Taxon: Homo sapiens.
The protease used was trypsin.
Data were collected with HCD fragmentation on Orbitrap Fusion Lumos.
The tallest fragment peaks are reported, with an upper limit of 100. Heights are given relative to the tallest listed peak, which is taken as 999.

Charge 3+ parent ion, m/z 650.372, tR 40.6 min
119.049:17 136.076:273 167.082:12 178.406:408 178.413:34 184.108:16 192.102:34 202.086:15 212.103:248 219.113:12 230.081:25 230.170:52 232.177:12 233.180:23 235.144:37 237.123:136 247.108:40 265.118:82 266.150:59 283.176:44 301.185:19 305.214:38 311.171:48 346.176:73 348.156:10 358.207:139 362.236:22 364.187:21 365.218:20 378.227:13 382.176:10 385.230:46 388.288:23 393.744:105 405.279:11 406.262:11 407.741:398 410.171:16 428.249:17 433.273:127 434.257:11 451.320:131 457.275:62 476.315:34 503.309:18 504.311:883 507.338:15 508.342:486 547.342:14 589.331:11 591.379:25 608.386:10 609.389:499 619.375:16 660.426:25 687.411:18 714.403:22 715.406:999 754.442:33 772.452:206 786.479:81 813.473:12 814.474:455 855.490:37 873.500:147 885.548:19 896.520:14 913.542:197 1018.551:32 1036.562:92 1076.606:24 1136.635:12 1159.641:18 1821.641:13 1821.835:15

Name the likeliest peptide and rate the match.
[TMTpro]-GAAPNVVYTYTGK[TMTpro]
How sure: 99%

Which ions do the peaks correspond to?
451.320: y(1); 508.342: y(2); 609.389: y(3); 772.452: y(4); 873.500: y(5); 1036.562: y(6); 362.236: b(1); 433.273: b(2); 504.311: b(3); 715.406: b(5); 814.474: b(6); 913.542: b(7); 1076.606: b(8); 591.379: y(3)-H2O; 754.442: y(4)-H2O; 855.490: y(5)-H2O; 428.249: y(5)-H2O^2+; 1018.551: y(6)-H2O; 714.403: y(10)-H2O^2+; 896.520: b(7)-NH3; 1159.641: b(9)-H2O; 405.279: a(2); 476.315: a(3); 687.411: a(5); 786.479: a(6); 885.548: a(7); 184.108: internal-PN-CO; 212.103: internal-PN; 237.123: internal-YT-CO; 247.108: internal-YT-H2O; 265.118: internal-YT; 311.171: internal-PNV; 346.176: internal-VYT-H2O; 364.187: internal-VYT; 136.076: imm. Y; 305.214: tag ion

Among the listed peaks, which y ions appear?
y1, y2, y3, y4, y5 and y6.

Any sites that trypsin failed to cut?
None were missed.